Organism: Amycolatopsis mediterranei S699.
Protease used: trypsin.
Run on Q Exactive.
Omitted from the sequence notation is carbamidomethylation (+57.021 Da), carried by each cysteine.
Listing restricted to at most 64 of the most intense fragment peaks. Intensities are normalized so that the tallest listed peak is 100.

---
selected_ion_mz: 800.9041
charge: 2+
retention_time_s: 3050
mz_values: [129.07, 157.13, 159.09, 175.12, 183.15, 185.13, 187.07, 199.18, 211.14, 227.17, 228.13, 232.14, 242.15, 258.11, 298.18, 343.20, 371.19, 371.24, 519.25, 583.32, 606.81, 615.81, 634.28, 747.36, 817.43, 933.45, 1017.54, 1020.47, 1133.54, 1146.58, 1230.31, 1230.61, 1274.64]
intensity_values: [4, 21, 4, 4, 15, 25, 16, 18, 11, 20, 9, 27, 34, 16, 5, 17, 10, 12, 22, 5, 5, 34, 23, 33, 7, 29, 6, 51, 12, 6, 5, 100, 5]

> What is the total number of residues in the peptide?
15 residues long.

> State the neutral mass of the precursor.
1599.794 Da = 2 × (m/z − 1.00728).

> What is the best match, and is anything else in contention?
LAGEPLSWLDTADGR
Match confidence: firm, 99%

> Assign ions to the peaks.
m/z 129.07: int(AG)
m/z 157.13: a2
m/z 159.09: imm. W
m/z 175.12: y1
m/z 183.15: int(PL-CO)
m/z 185.13: b2
m/z 187.07: int(GE)
m/z 211.14: int(PL)
m/z 232.14: y2
m/z 242.15: b3
m/z 258.11: int(AGE)
m/z 298.18: int(PLS)
m/z 343.20: a4
m/z 371.19: b4
m/z 519.25: y5
m/z 606.81: y11-H2O(2+)
m/z 615.81: y11(2+)
m/z 634.28: y6
m/z 747.36: y7
m/z 933.45: y8
m/z 1020.47: y9
m/z 1133.54: y10
m/z 1230.61: y11

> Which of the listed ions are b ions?
b2, b3 and b4.

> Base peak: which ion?
The peak at m/z 1230.61 is y11: the last 11 residues (PLSWLDTADGR), charge 1+.

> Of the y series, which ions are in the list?
y1, y2, y5, y6, y7, y8, y9, y10 and y11.

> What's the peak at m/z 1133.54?
m/z 1133.54 = y10; the last 10 residues (LSWLDTADGR), charge 1+.